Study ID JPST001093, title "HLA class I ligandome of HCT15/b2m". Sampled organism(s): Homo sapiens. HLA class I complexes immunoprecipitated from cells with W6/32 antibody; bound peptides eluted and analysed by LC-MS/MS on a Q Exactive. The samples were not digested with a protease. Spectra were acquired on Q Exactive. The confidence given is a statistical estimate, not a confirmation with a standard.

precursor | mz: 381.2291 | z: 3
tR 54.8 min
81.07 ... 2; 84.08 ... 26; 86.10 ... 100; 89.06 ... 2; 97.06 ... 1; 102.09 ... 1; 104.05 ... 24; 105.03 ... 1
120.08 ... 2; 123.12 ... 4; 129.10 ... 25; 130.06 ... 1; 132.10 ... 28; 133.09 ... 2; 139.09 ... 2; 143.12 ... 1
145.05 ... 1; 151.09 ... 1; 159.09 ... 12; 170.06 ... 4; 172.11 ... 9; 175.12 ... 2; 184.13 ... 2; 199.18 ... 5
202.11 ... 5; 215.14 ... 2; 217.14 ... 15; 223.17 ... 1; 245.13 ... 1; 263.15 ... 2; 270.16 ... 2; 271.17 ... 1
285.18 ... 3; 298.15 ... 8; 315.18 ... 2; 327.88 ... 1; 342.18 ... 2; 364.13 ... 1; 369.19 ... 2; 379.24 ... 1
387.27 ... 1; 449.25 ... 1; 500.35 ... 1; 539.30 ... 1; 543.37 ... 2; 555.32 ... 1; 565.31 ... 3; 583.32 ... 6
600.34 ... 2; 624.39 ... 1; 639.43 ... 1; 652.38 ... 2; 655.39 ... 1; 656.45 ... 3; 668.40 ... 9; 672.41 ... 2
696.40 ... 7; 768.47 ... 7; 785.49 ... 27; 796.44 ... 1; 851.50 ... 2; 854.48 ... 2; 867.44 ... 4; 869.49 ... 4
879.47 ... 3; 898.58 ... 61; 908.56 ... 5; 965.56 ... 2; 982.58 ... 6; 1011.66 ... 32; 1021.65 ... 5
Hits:
  KWPDRITLL (confidence 0.98)
Modified residues: none
Precursor mass error: -0.1 ppm
Explained intensity: 38%
Bonds covered: 5 of 8
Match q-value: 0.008
Species: Homo sapiens
Measured neutral mass: 1140.665 Da
Residues whose order the peaks leave open: K1-W2, P3-R5
Marked peaks:
  84.08 Imm-K-NH3
  86.10 Imm-L/I
  132.10 y1
  159.09 Imm-W
  298.15 b2-NH3
  315.18 b2
  342.18 b5++
  369.19 int(PDR)
  449.25 b7++
  583.32 int(PDRIT)
  696.40 int(PDRITL)
  796.44 b6
Probable co-eluting peptide: MLIERIVRL/3 at m/z 381.57, with b2 245.13, y3 387.27, y4 500.35, y5 656.45, y6 785.49, y7 898.58, y8 1011.66